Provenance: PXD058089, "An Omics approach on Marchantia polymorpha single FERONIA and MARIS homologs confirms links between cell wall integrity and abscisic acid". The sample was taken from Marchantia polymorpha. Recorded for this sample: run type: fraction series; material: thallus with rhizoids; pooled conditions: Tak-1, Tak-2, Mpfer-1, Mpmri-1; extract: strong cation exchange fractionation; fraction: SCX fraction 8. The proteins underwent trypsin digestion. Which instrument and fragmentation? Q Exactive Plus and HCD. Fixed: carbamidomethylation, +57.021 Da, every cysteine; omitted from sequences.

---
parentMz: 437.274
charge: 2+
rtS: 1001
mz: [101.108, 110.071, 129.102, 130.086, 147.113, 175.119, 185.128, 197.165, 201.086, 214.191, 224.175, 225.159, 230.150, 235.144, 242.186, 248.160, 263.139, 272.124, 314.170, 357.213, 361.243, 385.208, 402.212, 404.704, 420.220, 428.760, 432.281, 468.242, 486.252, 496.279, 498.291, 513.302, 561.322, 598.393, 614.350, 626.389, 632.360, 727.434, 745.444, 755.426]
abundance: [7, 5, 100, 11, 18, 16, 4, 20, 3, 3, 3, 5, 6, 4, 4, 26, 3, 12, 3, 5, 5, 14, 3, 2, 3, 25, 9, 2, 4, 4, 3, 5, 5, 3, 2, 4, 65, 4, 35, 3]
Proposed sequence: KIAEAITK (confident)
Theoretical neutral mass: 872.5331 Da
From protein: phosphopyruvate hydratase (AXG93_2839s1230, A0A176VEL9)
Position in protein: 376-383
Protein's organism: Marchantia polymorpha
Precursor neutral mass: 872.533 Da
Annotated peaks: [(147.11, "y1"), (248.16, "y2"), (361.24, "y3"), (432.28, "y4"), (561.32, "y5"), (632.36, "y6"), (745.44, "y7"), (242.19, "b2"), (513.30, "b5"), (626.39, "b6"), (727.43, "b7"), (129.10, "y1-H2O"), (130.09, "y1-NH3"), (230.15, "y2-H2O"), (614.35, "y6-H2O"), (224.18, "b2-H2O"), (225.16, "b2-NH3"), (496.28, "b5-NH3"), (101.11, "a1"), (214.19, "a2"), (598.39, "a6"), (428.76, "precursor-NH3++"), (185.13, "int. IA"), (201.09, "int. AE"), (272.12, "int. AEA"), (314.17, "int. IAE"), (385.21, "int. IAEA")]